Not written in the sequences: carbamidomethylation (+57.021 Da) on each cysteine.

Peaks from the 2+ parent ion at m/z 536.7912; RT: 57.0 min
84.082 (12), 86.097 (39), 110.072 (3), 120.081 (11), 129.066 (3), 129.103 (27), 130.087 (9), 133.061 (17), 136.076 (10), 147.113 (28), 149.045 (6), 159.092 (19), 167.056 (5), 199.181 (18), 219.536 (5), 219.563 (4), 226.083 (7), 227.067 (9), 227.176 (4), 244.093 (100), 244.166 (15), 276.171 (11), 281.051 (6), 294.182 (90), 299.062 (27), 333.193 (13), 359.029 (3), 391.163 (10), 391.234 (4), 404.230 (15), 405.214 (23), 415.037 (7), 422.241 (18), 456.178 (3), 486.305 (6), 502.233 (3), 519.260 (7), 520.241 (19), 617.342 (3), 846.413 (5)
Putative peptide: LLEYYFPK
Certainty: 0.99
Formula: C55H77N9O13 | Theoretical neutral mass: 1071.5641 Da | Source protein: Lipid storage droplets surface-binding protein 2 (Lsd-2, Q9VXY7) | Residues: 194-201 | Organism: Drosophila melanogaster | Order taken from the database: E3-Y5
Ion assignments: 147.11 [y1], 244.17 [y2], 391.23 [y3], 227.18 [b2], 129.10 [y1-H2O], 130.09 [y1-NH3], 199.18 [a2], 456.18 [int EYY], 84.08 [Imm-K-NH3], 86.10 [Imm-L/I], 120.08 [Imm-F], 136.08 [Imm-Y]

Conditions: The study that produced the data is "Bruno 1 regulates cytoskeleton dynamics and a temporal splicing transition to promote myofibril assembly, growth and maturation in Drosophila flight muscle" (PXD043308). The sample was sourced from Drosophila melanogaster. The sample: material: flight muscle. Proteins were proteolysed with trypsin. Peptides were fragmented with HCD and the spectra were recorded on Q Exactive HF.